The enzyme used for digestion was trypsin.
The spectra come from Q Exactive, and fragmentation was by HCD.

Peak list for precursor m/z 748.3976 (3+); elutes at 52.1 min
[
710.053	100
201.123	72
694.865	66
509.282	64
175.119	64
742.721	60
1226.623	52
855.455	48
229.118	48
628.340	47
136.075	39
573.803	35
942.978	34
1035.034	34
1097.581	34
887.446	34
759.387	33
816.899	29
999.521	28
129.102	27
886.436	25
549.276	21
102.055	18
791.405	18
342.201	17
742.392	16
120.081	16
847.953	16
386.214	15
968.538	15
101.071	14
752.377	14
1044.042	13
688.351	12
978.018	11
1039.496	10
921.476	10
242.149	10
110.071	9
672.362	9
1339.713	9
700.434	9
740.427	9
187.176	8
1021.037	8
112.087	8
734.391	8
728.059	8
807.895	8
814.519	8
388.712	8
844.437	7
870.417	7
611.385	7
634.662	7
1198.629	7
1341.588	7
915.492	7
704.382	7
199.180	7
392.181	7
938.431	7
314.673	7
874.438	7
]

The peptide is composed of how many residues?
18 residues long.

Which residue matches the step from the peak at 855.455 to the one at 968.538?
The residue matching the gap of 113.083 is leucine or isoleucine (L/I), residue mass 113.084.

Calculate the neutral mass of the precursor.
The value is 2242.171 Da, the product of (m/z − 1.00728) and 3.

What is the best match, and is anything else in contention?
DIILREDLEELQARYPNR, 0.99

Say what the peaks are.
imm(Q) 101.07, imm(E) 102.06, imm(R-NH3) 112.09, imm(Y) 136.08, y1 175.12, a2 201.12, b2 229.12, internal LQ 242.15, b3 342.20, y3 386.21, y6++ 388.71, y8++ 509.28, y4 549.28, y9++ 573.80, b5 611.39, y15+++ 634.66, y16+++ 672.36, y5-NH3 688.35, y11++ 694.87, y17+++ 710.05, b12++ 734.39, b6 740.43, prec-H2O+++ 742.39, prec-NH3+++ 742.72, y12++ 752.38, y6-NH3 759.39, y13-H2O++ 807.90, y13++ 816.90, b14++ 847.95, b7 855.46, y14-NH3++ 886.44, y7-NH3 887.45, y15-NH3++ 942.98, b8 968.54, b16++ 978.02, y16-NH3++ 999.52, b17++ 1035.03, b9 1097.58, a10 1198.63, b10 1226.62, b11 1339.71
Looks chimeric with: DLYANNVLSGGTTM(ox)YPGIADR/3 at m/z 748.69, with b3 392.18, y6 628.34, y7 791.41, y8 938.43